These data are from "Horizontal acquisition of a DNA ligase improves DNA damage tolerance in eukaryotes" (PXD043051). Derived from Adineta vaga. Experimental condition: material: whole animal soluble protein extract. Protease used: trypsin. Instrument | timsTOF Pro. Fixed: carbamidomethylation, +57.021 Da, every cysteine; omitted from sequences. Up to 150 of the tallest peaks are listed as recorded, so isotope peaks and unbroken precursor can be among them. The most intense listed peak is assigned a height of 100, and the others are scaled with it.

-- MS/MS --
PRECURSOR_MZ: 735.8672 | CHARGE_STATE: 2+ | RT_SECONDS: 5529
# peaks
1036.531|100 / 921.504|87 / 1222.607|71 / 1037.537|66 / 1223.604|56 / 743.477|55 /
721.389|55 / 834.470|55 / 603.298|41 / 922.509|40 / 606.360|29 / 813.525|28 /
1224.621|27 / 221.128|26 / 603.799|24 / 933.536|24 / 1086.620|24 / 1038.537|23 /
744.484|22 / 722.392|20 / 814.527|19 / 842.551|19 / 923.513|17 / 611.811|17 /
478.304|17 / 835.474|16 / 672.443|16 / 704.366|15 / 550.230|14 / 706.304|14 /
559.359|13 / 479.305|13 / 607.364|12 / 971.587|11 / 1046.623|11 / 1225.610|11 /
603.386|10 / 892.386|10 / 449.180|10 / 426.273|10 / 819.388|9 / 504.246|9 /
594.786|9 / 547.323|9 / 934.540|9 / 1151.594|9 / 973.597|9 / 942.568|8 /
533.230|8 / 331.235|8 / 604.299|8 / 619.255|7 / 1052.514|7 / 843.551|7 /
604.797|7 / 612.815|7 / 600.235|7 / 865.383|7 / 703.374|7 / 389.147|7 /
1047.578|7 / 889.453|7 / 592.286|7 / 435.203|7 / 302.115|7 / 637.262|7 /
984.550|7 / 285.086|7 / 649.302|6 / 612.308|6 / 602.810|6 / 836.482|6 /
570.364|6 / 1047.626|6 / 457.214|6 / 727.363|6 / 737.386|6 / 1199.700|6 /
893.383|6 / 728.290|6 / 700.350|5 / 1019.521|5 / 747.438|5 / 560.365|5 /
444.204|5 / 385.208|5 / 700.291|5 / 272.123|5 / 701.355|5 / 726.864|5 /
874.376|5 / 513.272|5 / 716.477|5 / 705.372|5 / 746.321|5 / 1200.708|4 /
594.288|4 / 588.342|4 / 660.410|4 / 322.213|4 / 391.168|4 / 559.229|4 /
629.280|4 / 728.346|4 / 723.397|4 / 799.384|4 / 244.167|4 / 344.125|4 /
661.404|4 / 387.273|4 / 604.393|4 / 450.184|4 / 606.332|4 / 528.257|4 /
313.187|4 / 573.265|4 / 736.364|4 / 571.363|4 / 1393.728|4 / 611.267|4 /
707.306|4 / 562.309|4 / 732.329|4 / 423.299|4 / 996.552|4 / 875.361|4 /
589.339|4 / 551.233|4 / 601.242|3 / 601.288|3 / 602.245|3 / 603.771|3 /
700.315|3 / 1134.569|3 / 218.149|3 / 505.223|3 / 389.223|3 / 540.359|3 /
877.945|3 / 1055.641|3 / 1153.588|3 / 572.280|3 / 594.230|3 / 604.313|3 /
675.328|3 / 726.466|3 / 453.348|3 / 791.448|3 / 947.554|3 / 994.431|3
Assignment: TFWDSLDQFIAK
Probability: 0.99
Modified residues: none
Elemental formula: C70H99N15O20
Error: +0.5 ppm
Share of listed intensity explained: 56%
Cleavages seen: 9 of 11
Peak identities: y2 +AK = 218.149, y3 +I = 331.235, y4 +F = 478.304, y5 +Q = 606.360, y6 +D = 721.389, y7 +L = 834.470, y8 +S = 921.504, y9 +D = 1036.531, y10 +W = 1222.607, y10^2 = 611.811, b3 +TFW = 435.203, b4 +D = 550.230, b5 +S = 637.262, b7 +LD = 865.383, y6-H2O = 703.374, y6-NH3 = 704.366, y10-H2O^2 = 602.810, y10-NH3^2 = 603.298, b5-H2O = 619.255, b6-H2O = 732.329, a2 = 221.128, prec-H2O^2 = 726.864, prec-NH3^2 = 727.363, int(WD) = 302.115, int(WDS) = 389.147, int(FWD) = 449.180, int(LDQF) = 504.246, int(FWD) M+1 = 450.184, b4 M+1 = 551.233, y10-NH3^2 M+1 = 603.799, y10-NH3^2 M+2 = 604.299, y10-NH3^2 M+3 = 604.797, y5 M+1 = 607.364, y10^2 M+1 = 612.308, y10^2 M+2 = 612.815, y6-NH3 M+1 = 705.372, y6 M+1 = 722.392, y6 M+2 = 723.397, y7 M+1 = 835.474, y7 M+2 = 836.482, y8 M+1 = 922.509, y8 M+2 = 923.513, y9 M+1 = 1037.537, y9 M+2 = 1038.537, y10 M+1 = 1223.604